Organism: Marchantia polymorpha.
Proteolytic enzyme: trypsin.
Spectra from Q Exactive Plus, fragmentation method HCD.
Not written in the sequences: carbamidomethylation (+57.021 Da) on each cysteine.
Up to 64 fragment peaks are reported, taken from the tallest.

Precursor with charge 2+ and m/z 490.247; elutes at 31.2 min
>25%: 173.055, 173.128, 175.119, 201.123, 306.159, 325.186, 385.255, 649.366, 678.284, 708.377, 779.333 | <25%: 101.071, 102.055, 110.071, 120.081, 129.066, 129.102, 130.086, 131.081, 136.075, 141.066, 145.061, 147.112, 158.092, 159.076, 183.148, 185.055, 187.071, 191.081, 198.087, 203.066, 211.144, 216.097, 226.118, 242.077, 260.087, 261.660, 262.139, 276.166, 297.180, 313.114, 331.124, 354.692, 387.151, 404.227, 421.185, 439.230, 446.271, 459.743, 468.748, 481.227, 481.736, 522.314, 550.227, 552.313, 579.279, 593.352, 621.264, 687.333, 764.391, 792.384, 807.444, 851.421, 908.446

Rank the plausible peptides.
AGSDPLYTR
Assignment confidence: 0.99
Next best: none

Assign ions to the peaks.
- 101.071: a2
- 129.066: b2
- 136.075: imm Y
- 158.092: y1-17
- 175.119: y1
- 198.087: b3-18
- 216.097: b3
- 242.077: internal GSD-18
- 260.087: internal GSD
- 276.166: y2
- 313.114: b4-18
- 325.186: y5(2+)
- 331.124: b4
- 439.230: y3
- 481.736: precursor-17(2+)
- 552.313: y4
- 649.366: y5
- 764.391: y6
- 851.421: y7
- 908.446: y8
Probably mixed in: SLTGAEDMR, charge 2, m/z 490.23; its peaks: b2 201.123, y2 306.159, y3 421.185, y4 550.227, y5 621.264, y6 678.284, y7 779.333